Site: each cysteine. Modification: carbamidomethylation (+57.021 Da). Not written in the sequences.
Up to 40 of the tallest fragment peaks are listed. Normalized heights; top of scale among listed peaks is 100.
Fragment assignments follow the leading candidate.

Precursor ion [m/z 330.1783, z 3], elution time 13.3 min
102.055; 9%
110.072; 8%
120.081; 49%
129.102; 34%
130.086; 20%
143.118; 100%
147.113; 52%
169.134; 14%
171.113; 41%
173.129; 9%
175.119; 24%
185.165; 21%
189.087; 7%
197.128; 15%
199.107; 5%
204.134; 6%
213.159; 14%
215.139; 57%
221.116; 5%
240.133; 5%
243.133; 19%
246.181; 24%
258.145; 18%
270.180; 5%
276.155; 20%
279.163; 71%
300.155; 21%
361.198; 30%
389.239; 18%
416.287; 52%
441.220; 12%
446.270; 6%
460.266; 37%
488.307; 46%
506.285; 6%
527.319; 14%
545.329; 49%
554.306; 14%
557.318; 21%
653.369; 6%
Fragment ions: Imm-E = 102.055 | Imm-H = 110.072 | Imm-F = 120.081 | y1 = 175.119 | y3 2+ = 221.116 | y3 = 441.220 | y4 = 554.306 | y5 = 653.369
Peptide call: FSTVIHER
Match confidence: 90%
Modified residues: none | Theoretical neutral mass: 987.5138 Da | Bond coverage: 4 of 7 | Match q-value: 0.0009 | Measured neutral mass: 987.513 Da | Order taken from the database: F1-T3, H6-E7

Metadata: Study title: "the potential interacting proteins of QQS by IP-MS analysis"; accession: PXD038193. The sample analysed here came from Arabidopsis thaliana. Proteolytic enzyme: trypsin. Acquired on LTQ with HCD.